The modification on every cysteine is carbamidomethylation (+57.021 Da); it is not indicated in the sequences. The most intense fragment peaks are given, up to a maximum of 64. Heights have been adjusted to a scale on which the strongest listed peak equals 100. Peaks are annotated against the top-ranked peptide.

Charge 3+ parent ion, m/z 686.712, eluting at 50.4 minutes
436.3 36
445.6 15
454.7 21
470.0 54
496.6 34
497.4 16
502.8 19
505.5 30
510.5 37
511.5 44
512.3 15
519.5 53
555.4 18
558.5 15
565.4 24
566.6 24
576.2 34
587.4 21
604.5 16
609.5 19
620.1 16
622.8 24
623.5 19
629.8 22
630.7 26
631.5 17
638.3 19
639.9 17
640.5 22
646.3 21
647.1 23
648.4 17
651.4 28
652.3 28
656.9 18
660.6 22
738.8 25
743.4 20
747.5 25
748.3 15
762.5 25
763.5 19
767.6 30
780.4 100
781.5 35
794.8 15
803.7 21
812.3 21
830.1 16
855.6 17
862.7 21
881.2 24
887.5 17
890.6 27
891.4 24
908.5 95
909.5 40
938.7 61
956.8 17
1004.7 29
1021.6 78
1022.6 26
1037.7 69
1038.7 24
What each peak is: 436.3 is y(4); 565.4 is y(5) +E; 780.4 is y(7) +NT; 908.5 is y(8) +Q; 1021.6 is y(9) +L; 511.5 is y(9)^2; 555.4 is b(5); 767.6 is b(7) +IV; 938.7 is b(9) +NG; 470.0 is b(9)^2; 1037.7 is b(10) +V; 519.5 is b(10)^2; 576.2 is b(11)^2 +L; 747.5 is b(14)^2 +QNT; 812.3 is b(15)^2 +E; 862.7 is b(16)^2 +T; 762.5 is y(7)-H2O; 510.5 is b(10)-H2O^2; 956.8 is b(18)^2 or y(18)-H2O^2; 781.5 is y(7) 13C; 909.5 is y(8) 13C; 1022.6 is y(9) 13C; 1038.7 is b(10) 13C
Candidates: {"KLQNAIVNGVLQNTETTSK": "firm"}
Modifications: none
Elemental formula: C87H152N26O31
Bonds covered: 9 of 18
Observed mass: 2057.114 Da

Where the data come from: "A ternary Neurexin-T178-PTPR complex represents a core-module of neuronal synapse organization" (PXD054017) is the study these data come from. The study's record names Mus musculus and Rattus norvegicus. Conditions of this sample: material: brain membrane fraction; treatment: affinity purification with anti-NRX1-3; method: Orbitrap Elite, CID top10. Proteins were proteolysed with trypsin. Spectra were acquired by CID fragmentation. The fragment scans are low resolution (about ±0.5 m/z).